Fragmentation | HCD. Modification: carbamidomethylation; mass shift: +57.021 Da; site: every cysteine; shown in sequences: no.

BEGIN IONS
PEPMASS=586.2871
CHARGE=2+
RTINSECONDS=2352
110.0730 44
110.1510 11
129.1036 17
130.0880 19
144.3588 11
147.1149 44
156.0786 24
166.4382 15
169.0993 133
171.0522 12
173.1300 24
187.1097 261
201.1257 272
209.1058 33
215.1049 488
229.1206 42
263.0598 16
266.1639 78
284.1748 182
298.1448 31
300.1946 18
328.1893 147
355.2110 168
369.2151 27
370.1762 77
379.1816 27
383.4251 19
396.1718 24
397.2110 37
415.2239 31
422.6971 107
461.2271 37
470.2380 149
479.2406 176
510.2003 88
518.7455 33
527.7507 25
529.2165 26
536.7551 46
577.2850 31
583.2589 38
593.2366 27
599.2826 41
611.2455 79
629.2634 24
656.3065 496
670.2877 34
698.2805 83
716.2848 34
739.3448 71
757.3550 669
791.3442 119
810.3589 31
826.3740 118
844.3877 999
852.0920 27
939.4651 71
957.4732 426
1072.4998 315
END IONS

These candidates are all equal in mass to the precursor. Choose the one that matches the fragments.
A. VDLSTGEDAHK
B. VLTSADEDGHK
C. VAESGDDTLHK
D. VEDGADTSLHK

A; VDLSTGEDAHK. b and y ions with a match: 17 for A, 4 for B, 4 for C and 5 for D.

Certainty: 99%
Interpreted peaks: 147.1149 -> y1+; 284.1748 -> y2+; 355.2110 -> y3+; 470.2380 -> y4+; 599.2826 -> y5+; 656.3065 -> y6+; 757.3550 -> y7+; 379.1816 -> y7++; 844.3877 -> y8+; 422.6971 -> y8++; 957.4732 -> y9+; 479.2406 -> y9++; 1072.4998 -> y10+; 536.7551 -> y10++; 215.1049 -> b2+; 328.1893 -> b3+; 415.2239 -> b4+; 129.1036 -> y1-H2O+; 130.0880 -> y1-NH3+; 266.1639 -> y2-H2O+; 739.3448 -> y7-H2O+; 370.1762 -> y7-H2O++; 826.3740 -> y8-H2O+; 939.4651 -> y9-H2O+; 527.7507 -> y10-H2O++; 397.2110 -> b4-H2O+; 187.1097 -> a2+; 300.1946 -> a3+; 577.2850 -> precursor-H2O++; 173.1300 -> internal LS-CO; 201.1257 -> internal LS; 209.1058 -> internal AH; 229.1206 -> internal DL; 110.0730 -> H immonium